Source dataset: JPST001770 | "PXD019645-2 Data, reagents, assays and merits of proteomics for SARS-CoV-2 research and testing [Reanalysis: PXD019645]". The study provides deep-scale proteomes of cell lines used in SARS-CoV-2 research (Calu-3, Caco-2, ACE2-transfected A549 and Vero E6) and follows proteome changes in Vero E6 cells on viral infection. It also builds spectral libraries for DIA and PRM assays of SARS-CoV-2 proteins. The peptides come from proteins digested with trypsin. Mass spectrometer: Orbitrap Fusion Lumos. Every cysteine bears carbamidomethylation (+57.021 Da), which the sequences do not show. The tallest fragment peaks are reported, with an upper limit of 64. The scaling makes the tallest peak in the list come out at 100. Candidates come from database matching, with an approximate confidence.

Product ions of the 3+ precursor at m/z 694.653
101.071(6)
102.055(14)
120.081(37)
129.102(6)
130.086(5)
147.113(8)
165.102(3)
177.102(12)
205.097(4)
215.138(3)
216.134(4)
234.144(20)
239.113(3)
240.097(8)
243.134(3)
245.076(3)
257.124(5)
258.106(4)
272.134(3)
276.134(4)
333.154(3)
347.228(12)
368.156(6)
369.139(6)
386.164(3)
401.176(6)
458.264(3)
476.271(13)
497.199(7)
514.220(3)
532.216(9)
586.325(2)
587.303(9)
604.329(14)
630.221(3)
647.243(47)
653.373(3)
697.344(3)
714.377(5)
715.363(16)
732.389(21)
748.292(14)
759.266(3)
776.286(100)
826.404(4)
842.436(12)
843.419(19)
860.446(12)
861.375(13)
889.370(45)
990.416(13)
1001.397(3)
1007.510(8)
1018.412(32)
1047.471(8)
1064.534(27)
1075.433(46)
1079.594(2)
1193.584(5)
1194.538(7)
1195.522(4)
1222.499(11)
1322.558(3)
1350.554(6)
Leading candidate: RDEMDELEGFQQQELSK
Probability: 0.99
Modified residues: none
Molecular formula: C86H136N24O34S
Theoretical neutral mass: 2080.9371 Da
Backbone bonds with an ion: 15 of 16
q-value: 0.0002
Order taken from the database: R1-D2
Annotation: {"101.071": "immonium Q", "102.055": "immonium E", "120.081": "immonium F", "129.102": "y(1)-H2O+", "130.086": "y(1)-NH3+", "147.113": "y(1)+", "177.102": "internal GF-CO", "205.097": "internal GF", "215.138": "internal EL-CO", "216.134": "y(2)-H2O+", "234.144": "y(2)+", "240.097": "internal QE-H2O", "243.134": "internal EL", "245.076": "internal DE", "257.124": "internal QQ", "258.106": "internal QE", "272.134": "b(2)+", "276.134": "internal FQ", "333.154": "internal GFQ", "347.228": "y(3)+", "368.156": "internal QQE-H2O", "386.164": "internal QQE", "401.176": "b(3)+", "458.264": "y(4)-H2O+", "476.271": "y(4)+", "532.216": "b(4)+", "587.303": "y(5)-NH3+", "604.329": "y(5)+", "630.221": "b(5)-NH3+", "647.243": "b(5)+", "714.377": "y(6)-H2O+", "715.363": "y(6)-NH3+", "732.389": "y(6)+", "748.292": "a(6)+", "759.266": "b(6)-NH3+", "776.286": "b(6)+", "842.436": "y(7)-H2O+", "843.419": "y(7)-NH3+", "860.446": "y(7)+", "861.375": "a(7)+", "889.370": "b(7)+", "990.416": "a(8)+", "1007.510": "y(8)+", "1018.412": "b(8)+", "1064.534": "y(9)+", "1075.433": "b(9)+", "1193.584": "y(10)+", "1222.499": "b(10)+", "1322.558": "a(11)+", "1350.554": "b(11)+"}